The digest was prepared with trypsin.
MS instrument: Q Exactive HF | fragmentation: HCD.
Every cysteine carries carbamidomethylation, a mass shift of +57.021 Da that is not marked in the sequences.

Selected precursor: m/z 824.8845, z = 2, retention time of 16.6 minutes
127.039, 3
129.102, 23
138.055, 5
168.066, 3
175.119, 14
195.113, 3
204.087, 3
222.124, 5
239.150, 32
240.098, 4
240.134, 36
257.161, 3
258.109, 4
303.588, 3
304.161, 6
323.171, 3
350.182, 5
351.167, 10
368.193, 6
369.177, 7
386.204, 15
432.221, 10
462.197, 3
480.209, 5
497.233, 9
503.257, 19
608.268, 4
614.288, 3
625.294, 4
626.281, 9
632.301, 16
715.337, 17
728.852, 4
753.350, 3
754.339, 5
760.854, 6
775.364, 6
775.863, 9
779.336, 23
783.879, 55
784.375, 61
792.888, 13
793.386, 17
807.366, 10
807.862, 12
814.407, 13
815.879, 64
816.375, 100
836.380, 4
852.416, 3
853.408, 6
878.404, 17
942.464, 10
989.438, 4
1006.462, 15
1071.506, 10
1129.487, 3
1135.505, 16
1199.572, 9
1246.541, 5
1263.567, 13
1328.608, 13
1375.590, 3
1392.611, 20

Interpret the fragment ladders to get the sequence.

The precursor is at m/z 824.8845, its charge is 2+, and its neutral mass is 1647.754 Da.

y series, C-terminal residue first, counted from water plus a proton (19.018):
y1 175.119: +156.101 = R
y2 304.161: +129.042 = E
y3 432.221: +128.060 = Q
y4 503.257: +71.036 = A
y5 632.301: +129.044 = E
y6 779.336: +147.035 = M(+15.99)
y7 878.404: +99.068 = V
y8 1006.462: +128.058 = Q
y9 1135.505: +129.043 = E
y10 1263.567: +128.062 = Q
y11 1392.611: +129.044 = E
Spacing between the final y ion and MH+: 256.15 = a mass that would fit K + Q

From a start of one proton (1.007), the b ions read from the N-terminal end:
b2 257.161: +256.154 = a mass that would fit K + Q
b3 386.204: +129.043 = E

That gives <gap 256.154>EQEQVM[+15.9949]EAQER; these steps do not settle the rest.

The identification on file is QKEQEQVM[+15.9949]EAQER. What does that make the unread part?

The gap of 256.154 is QK, calculated 256.154.
Total: 1647.752 Da calculated, 1647.754 Da from the precursor.

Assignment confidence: 99%
Ion assignments:
816.375: parent-17^2
815.879: parent-18^2
240.134: b2-17
239.150: b2-18
779.336: y6
1392.611: y11
503.257: y4
715.337: y6-64
793.386: parent-64^2 M+1
878.404: y7
632.301: y5
1135.505: y9
1006.462: y8
386.204: b3
175.119: y1
792.888: parent-64^2
1263.567: y10
1328.608: y11-64
814.407: y7-64
1071.506: y9-64
942.464: y8-64
432.221: y3
497.233: b4-17
626.281: b5-17
1199.572: y10-64
369.177: b3-17
760.854: y12^2
853.408: b7-17
304.161: y2
368.193: b3-18
1246.541: y10-17
754.339: b6-17
240.098: int. EQ-18
728.852: y12-64^2
258.109: int. EQ
989.438: y8-17
625.294: b5-18
257.161: b2
1375.590: y11-17
852.416: b7-18
614.288: y5-18
1129.487: b9-17
753.350: b6-18